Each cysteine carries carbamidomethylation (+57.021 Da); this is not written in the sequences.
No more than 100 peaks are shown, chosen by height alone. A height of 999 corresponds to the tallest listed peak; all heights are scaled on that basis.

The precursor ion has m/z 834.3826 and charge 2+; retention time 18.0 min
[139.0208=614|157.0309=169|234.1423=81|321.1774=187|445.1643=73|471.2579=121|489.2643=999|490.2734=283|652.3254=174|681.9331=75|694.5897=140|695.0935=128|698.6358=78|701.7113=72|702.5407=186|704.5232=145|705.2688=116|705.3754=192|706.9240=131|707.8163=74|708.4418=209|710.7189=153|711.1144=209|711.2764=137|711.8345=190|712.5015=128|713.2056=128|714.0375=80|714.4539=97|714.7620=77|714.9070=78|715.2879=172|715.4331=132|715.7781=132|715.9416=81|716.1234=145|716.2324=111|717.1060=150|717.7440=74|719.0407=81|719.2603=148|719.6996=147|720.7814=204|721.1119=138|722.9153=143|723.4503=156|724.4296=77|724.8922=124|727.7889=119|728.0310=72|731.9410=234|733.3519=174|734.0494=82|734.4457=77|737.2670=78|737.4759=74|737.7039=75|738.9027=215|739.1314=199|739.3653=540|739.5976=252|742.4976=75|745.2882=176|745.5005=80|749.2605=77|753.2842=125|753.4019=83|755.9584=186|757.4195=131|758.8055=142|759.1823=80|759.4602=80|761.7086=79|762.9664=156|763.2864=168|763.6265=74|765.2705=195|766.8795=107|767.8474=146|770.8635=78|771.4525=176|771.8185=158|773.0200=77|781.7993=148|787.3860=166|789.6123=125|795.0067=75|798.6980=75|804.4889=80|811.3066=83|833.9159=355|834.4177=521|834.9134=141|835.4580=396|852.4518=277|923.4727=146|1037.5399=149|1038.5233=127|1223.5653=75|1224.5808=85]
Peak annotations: 234.1423: y2, 321.1774: y3, 489.2643: y5, 652.3254: y6, 739.3653: y7, 852.4518: y8, 923.4727: y9, 1037.5399: y10, 1223.5653: y12, 445.1643: b5, 745.2882: b8, 471.2579: y5-H2O
First choice: ASGNDGENALSYPASSK 0.99
Precursor error: +4.3 ppm
Cleavages seen: 9 of 16
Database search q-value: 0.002
Protein match: Cell wall-associated protease (wprA, P54423)
Position in protein: 585-601
Protein's organism: Bacillus subtilis
Order not fixed by the main ion series: A1-D5, G6-E7, P13-A14, S16-K17

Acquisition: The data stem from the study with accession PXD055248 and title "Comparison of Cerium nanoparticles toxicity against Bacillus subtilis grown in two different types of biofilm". The material is from Bacillus subtilis. Recorded for this sample: strain: NCIB3610. The enzyme used for digestion was trypsin. MS instrument: Q Exactive.